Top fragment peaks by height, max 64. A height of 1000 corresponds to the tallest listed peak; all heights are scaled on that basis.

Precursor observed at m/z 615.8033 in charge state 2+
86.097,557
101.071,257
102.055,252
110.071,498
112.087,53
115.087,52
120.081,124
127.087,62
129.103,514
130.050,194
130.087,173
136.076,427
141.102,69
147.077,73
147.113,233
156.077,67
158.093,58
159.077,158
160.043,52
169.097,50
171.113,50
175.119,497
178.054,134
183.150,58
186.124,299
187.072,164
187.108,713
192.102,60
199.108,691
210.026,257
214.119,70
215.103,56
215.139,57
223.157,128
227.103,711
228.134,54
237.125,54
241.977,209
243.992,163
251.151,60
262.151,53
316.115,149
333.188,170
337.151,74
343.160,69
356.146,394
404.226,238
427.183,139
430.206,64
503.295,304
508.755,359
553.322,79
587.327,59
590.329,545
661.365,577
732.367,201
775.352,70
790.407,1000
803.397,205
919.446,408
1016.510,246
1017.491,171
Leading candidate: DVPEEASVAASR
Conf.: 99%
Mods: none | Formula: C50H83N15O21 | Cleavages seen: 10 of 11
Peak identities:
86.097,557 (unknown)
101.071,257 (unknown)
102.055,252 (imm E)
110.071,498 (unknown)
112.087,53 (imm R-17)
115.087,52 (unknown)
120.081,124 (unknown)
127.087,62 (unknown)
129.103,514 (unknown)
130.050,194 (unknown)
130.087,173 (unknown)
136.076,427 (unknown)
141.102,69 (unknown)
147.077,73 (unknown)
147.113,233 (unknown)
156.077,67 (unknown)
158.093,58 (y1-17)
159.077,158 (unknown)
160.043,52 (unknown)
169.097,50 (unknown)
171.113,50 (unknown)
175.119,497 (y1)
178.054,134 (unknown)
183.150,58 (unknown)
186.124,299 (unknown)
187.072,164 (unknown)
187.108,713 (a2)
192.102,60 (unknown)
199.108,691 (unknown)
210.026,257 (unknown)
214.119,70 (unknown)
215.103,56 (b2)
215.139,57 (unknown)
223.157,128 (unknown)
227.103,711 (unknown)
228.134,54 (unknown)
237.125,54 (unknown)
241.977,209 (unknown)
243.992,163 (unknown)
251.151,60 (unknown)
262.151,53 (y2)
316.115,149 (unknown)
333.188,170 (y3)
337.151,74 (unknown)
343.160,69 (unknown)
356.146,394 (internal-PEE)
404.226,238 (y4)
427.183,139 (internal-PEEA)
430.206,64 (unknown)
503.295,304 (y5)
508.755,359 (y10(2+))
553.322,79 (unknown)
587.327,59 (unknown)
590.329,545 (y6)
661.365,577 (y7)
732.367,201 (unknown)
775.352,70 (unknown)
790.407,1000 (y8)
803.397,205 (unknown)
919.446,408 (y9)
1016.510,246 (y10)
1017.491,171 (unknown)

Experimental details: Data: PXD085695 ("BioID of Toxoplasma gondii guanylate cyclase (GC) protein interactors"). The sample was sourced from Toxoplasma gondii RH. Protease for the digest: trypsin. The experiment used Q Exactive as its mass spectrometer.